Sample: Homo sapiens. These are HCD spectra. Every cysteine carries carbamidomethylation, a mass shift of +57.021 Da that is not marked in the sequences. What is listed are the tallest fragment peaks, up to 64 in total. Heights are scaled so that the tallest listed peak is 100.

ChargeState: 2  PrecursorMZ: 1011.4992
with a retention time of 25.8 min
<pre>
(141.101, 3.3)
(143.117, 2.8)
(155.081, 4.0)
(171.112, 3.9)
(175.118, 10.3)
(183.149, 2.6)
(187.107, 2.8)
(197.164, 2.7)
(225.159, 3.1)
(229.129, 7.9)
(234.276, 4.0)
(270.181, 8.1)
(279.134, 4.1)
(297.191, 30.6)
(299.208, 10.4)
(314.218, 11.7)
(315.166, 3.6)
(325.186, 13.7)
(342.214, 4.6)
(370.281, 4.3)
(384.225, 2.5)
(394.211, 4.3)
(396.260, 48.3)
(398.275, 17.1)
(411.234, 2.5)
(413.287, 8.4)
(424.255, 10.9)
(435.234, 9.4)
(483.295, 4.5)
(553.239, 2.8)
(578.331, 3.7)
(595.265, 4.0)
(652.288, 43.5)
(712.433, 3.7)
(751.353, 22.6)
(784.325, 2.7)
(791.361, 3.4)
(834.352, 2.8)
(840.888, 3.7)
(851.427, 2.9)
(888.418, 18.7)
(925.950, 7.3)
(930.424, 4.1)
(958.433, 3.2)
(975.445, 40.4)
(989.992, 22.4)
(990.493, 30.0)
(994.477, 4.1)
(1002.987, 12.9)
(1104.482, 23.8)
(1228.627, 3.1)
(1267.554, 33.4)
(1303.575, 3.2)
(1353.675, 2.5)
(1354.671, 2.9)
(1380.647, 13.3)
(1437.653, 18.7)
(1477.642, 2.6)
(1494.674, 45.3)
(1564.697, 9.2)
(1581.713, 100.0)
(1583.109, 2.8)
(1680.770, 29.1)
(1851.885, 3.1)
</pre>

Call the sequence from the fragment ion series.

From precursor m/z 1011.4992 and charge 2+, the neutral mass comes to 2020.984 Da.

The y series goes from the C-terminus, and its starting value is water plus a proton (19.018):
y2 279.134: +260.116 = a gap consistent with L/I + M(+15.99), or P + Y
y3 435.234: +156.100 = R
y4 595.265: +160.031 = C(+57.02)
y5 652.288: +57.023 = G
y6 751.353: +99.065 = V
y7 888.418: +137.065 = H
y8 975.445: +87.027 = S
y9 1104.482: +129.037 = E
y10 1267.554: +163.072 = Y
y11 1380.647: +113.093 = L/I
y12 1437.653: +57.006 = G
y13 1494.674: +57.021 = G
y14 1581.713: +87.039 = S
y15 1680.770: +99.057 = V
What remains between the final y ion and the whole peptide (MH+)? 341.22 = a gap of unknown composition

The b series goes from the N-terminus, and its starting value is a proton (1.007):
b2 229.129: +228.122 = a gap consistent with D + L/I, or E + V
b3 342.214: +113.085 = L/I

Putting the steps together: [228.122]LVSGGLYESHVGCR[260.116]. This is not a full sequence. Read L as L or I.

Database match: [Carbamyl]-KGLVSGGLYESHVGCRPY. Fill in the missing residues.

Gap 228.122 -> [Carbamyl]-KG (228.122)
Gap 260.116 -> PY (260.116)
Calculated mass 2020.979 Da; observed 2020.984 Da.

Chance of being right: 99%
What each peak is: [(143.117, "int. GL-CO"), (171.112, "int. GL"), (187.107, "int. VS"), (229.129, "b2"), (270.181, "int. GLV"), (279.134, "y2"), (314.218, "a3"), (315.166, "int. SGGL"), (325.186, "b3-NH3"), (342.214, "b3"), (424.255, "b4-NH3"), (435.234, "y3"), (595.265, "y4"), (652.288, "y5"), (751.353, "y6"), (791.361, "y14^2"), (840.888, "y15^2"), (888.418, "y7"), (925.950, "y17^2"), (958.433, "y8-NH3"), (975.445, "y8"), (1002.987, "parent-NH3^2"), (1104.482, "y9"), (1267.554, "y10"), (1353.675, "b13-NH3"), (1354.671, "b13-NH3 iso1"), (1380.647, "y11"), (1437.653, "y12"), (1477.642, "y13-NH3"), (1494.674, "y13"), (1564.697, "y14-NH3"), (1581.713, "y14"), (1680.770, "y15")]